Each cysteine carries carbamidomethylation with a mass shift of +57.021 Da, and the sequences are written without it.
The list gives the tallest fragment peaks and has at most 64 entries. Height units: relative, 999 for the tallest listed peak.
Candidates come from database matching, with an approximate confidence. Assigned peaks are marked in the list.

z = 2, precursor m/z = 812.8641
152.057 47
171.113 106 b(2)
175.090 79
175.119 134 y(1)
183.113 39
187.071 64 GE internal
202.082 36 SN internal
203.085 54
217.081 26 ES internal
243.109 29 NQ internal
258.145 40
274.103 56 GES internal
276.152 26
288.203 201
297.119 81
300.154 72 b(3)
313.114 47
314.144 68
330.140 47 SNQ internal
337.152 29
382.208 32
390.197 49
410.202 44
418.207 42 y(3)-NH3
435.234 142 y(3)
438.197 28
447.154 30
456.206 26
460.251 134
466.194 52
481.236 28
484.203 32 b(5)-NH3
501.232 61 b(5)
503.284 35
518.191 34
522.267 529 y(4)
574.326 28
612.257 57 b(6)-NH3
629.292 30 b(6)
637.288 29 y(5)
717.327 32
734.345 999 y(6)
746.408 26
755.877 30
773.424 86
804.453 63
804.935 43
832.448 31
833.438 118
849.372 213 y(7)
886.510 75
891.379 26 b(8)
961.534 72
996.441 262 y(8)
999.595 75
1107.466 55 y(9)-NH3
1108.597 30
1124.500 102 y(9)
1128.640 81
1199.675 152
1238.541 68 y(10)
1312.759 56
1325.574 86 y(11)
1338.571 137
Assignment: LGESNQFDPDSPYR
ID confidence: secure
Also possible: none
Mods: none
Formula: C70H101N19O26
Calculated monoisotopic mass: 1623.7165 Da
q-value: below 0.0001
Protein match: Ribose ABC transporter, periplasmic ribose-binding protein (SPOA0256, Q5LKX3)
Location: 326-339
Organism: Ruegeria pomeroyi
Further peaks fit a co-eluting peptide: AMEDAFKSTAALNEK [z=2] - b(2) 203.085, y(3) 390.197, b(4) 447.154, y(4) 503.284, b(5) 518.191, y(7) 746.408, y(8) 833.438, y(9) 961.534, y(10) 1108.597

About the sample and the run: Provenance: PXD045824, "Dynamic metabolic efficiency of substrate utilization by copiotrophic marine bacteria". The study's record names Alteromonas macleodii and Ruegeria pomeroyi DSS-3. Experimental condition: strain: DSS-3; material: cells; medium: glucose + acetate. Digest: trypsin. These spectra were measured on Orbitrap Fusion.